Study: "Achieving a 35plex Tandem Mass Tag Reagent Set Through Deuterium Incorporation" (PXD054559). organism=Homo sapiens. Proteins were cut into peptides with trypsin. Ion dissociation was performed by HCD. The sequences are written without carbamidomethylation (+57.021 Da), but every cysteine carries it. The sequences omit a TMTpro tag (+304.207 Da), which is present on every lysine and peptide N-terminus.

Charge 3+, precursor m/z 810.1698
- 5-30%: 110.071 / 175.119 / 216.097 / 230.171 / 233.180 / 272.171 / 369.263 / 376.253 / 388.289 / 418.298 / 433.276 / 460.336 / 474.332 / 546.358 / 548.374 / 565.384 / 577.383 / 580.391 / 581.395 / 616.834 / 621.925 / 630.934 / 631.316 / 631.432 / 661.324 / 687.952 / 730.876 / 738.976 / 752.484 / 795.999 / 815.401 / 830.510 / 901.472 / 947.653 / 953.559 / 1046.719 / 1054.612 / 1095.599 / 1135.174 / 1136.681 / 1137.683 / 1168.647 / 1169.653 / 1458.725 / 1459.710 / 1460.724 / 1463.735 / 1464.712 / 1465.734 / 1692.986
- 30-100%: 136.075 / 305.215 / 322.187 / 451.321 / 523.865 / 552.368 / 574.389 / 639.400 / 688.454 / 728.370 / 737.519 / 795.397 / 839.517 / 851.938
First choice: KPIVTINTNSISTK, probability 0.99
Chemical formula: C90[13C]21H193N21[15N]6O31; Monoisotopic mass: 2427.4882 Da; Matched intensity: 50%; Cleavages seen: 12 of 13; Taxon: Homo sapiens
Matched peaks: 216.097 [internal NT], 305.215 [tag ion], 369.263 [b_1(2+)], 451.321 [y_1], 474.332 [b_3(2+)], 523.865 [b_4(2+)], 552.368 [y_2], 565.384 [b_5-H2O(2+)], 574.389 [b_5(2+)], 621.925 [b_6-H2O(2+)], 630.934 [b_6(2+)], 631.432 [b_6(2+) iso1], 639.400 [y_3], 687.952 [b_7(2+)], 688.454 [b_7(2+) iso1], 737.519 [b_1], 752.484 [y_4], 830.510 [b_10-NH3(2+)], 839.517 [y_5], 947.653 [b_3], 953.559 [y_6], 1046.719 [b_4], 1054.612 [y_7], 1168.647 [y_8], 1169.653 [y_8 iso1]